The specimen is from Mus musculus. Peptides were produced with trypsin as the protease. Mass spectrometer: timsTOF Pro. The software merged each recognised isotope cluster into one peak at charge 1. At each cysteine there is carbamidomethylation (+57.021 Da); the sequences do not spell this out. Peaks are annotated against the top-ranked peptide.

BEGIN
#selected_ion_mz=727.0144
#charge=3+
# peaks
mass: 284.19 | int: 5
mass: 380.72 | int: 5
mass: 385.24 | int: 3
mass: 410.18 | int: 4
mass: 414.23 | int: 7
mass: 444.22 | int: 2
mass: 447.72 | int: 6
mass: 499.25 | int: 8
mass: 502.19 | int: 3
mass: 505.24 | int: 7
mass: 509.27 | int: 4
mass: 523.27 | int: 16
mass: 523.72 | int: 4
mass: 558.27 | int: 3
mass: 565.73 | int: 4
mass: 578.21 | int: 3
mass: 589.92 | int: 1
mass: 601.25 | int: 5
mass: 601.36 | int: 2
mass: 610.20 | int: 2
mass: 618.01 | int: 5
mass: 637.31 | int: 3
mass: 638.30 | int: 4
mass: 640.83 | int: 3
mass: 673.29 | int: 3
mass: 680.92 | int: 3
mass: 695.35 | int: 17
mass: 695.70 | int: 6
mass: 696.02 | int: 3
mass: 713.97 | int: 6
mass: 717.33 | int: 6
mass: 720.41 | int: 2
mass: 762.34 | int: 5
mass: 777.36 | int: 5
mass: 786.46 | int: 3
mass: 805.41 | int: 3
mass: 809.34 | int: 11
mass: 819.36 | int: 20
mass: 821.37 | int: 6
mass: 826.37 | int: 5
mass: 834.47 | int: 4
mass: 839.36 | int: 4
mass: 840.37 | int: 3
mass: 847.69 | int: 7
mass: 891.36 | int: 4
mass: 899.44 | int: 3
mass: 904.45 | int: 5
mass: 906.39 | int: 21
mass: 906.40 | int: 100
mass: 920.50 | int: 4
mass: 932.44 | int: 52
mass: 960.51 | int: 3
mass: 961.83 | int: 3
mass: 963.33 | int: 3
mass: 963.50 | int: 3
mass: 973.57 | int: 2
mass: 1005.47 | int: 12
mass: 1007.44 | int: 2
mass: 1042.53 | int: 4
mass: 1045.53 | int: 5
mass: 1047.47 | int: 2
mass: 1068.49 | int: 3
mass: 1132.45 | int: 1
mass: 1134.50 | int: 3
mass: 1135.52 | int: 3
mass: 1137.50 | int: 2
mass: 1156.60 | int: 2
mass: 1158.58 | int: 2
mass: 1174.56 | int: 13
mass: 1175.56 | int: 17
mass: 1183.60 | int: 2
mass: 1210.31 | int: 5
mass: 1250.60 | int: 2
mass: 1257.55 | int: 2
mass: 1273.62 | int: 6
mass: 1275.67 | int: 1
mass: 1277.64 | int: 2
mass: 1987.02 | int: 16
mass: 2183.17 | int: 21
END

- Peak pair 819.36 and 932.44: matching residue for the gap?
  Peak-to-peak difference 113.08; matches leucine or isoleucine (L/I), residue mass 113.08.

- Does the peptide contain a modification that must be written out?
  Modifications to report: none.

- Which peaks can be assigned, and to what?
  y4+ 444.22, y7+ 809.34, y8+ 906.40, y9+ 1005.47, y10+ 1134.50, b4+ 502.19, b6+ 762.34, b7+ 819.36, b7++ 410.18, b8+ 932.44, b9+ 1045.53, b9++ 523.27, b10+ 1174.56, b11+ 1273.62, a8+ 904.45, internal PDSYD 578.21, b10+ isotope 1175.56

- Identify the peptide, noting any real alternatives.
  DRDDFLGLIEVPDSYDGPR
Reliability: 0.99

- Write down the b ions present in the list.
  b4, b6, b7, b8, b9, b10 and b11.

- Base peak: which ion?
  The signal at m/z 906.40 corresponds to y8+, namely the last 8 residues (PDSYDGPR), charge 1+.

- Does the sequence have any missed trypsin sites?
  Cleavage did not occur after R2; the total is 1.